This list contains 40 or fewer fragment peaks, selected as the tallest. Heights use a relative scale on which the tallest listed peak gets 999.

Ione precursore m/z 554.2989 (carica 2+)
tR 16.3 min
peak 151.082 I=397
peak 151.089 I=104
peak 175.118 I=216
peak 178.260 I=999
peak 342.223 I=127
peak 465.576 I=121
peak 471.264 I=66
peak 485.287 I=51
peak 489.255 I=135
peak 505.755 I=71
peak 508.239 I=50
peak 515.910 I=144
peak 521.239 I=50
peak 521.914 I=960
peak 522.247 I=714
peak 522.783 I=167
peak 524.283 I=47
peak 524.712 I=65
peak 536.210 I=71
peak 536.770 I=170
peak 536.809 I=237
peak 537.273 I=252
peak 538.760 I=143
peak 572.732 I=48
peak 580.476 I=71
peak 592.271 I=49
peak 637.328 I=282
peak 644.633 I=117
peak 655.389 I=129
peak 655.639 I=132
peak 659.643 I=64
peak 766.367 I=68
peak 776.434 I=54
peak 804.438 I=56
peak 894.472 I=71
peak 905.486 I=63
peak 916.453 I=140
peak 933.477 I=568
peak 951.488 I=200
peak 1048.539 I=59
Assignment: RGKEGYIER (0.99)
Precursor error: -0.0 ppm | Share of listed intensity explained: 25% | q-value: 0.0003 | Protein match: Craniofacial development protein 1 (CFDP1, Q9UEE9) | Position in protein: 266-274 | Precursor neutral mass: 1106.583 Da
Peaks accounted for:
* 175.118 = y1
* 342.223 = b3
* 471.264 = b4
* 637.328 = y5
* 766.367 = y6
* 776.434 = a7
* 804.438 = b7
* 894.472 = y7
* 905.486 = a8
* 916.453 = b8-NH3
* 933.477 = b8
* 951.488 = y8

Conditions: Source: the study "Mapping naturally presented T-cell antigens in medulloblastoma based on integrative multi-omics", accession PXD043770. The sample derives from Homo sapiens. Sample conditions: material: brain tumor tissue; clinical group: medulloblastoma; extract: HLA class I immunoprecipitation (W6/32). Note that the peptides were measured with no protease digestion. Fragmentation: CID; instrument: Orbitrap Fusion Lumos.